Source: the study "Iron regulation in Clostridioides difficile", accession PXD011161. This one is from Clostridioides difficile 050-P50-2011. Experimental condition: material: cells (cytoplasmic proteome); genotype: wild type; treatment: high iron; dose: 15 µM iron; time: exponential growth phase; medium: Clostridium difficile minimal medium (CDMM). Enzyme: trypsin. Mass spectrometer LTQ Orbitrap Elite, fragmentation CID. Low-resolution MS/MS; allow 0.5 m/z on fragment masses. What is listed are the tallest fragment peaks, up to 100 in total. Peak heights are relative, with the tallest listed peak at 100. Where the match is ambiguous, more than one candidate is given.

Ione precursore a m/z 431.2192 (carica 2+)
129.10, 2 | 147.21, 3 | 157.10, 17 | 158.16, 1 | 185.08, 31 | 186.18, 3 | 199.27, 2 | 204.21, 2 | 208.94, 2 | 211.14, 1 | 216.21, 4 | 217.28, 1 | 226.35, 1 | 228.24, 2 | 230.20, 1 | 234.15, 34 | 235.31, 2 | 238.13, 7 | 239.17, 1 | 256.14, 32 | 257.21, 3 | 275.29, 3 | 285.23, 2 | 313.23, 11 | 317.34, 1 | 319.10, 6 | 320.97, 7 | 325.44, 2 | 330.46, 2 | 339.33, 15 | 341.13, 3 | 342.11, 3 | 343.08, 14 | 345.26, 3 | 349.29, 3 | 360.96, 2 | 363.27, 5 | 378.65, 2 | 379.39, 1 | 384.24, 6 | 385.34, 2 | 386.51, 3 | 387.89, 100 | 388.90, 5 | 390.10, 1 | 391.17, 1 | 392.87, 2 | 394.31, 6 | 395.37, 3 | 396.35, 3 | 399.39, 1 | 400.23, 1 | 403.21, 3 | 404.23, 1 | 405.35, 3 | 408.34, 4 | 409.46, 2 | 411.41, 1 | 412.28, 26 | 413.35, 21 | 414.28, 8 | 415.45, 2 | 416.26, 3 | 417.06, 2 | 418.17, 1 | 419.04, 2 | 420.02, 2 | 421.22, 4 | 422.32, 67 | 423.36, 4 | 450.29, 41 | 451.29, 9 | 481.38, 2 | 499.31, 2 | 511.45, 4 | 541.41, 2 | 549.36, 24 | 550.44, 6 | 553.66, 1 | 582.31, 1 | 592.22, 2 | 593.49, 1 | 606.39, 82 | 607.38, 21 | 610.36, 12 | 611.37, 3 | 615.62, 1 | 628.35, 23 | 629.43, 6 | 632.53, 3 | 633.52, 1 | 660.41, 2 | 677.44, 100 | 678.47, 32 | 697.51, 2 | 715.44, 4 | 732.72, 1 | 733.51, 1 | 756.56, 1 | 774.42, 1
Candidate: SPAGVSESK (almost certain)
PTMs: none | Monoisotopic mass: 860.4240 Da | Precursor error: -0.1 ppm | Backbone bonds with an ion: 8 of 8 | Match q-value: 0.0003 | Observed mass: 860.424 Da
Assigned peaks: 147.21: y1+, 157.10: a2+, 185.08: b2+, 216.21: y2-H2O+, 228.24: a3+, 234.15: y2+, 238.13: b3-H2O+, 256.14: b3+, 313.23: b4+, 339.33: y7++, 345.26: y3-H2O+, 363.27: y3+, 384.24: a5+, 387.89: y8++, 394.31: b5-H2O+, 412.28: b5+, 422.32: prec-H2O++, 450.29: y4+, 451.29: y4+ isotope, 549.36: y5+, 550.44: y5+ isotope, 606.39: y6+, 607.38: y6+ isotope, 610.36: b7-H2O+, 611.37: b7-H2O+ isotope, 628.35: b7+, 629.43: b7+ isotope, 677.44: y7+, 678.47: y7+ isotope, 715.44: b8+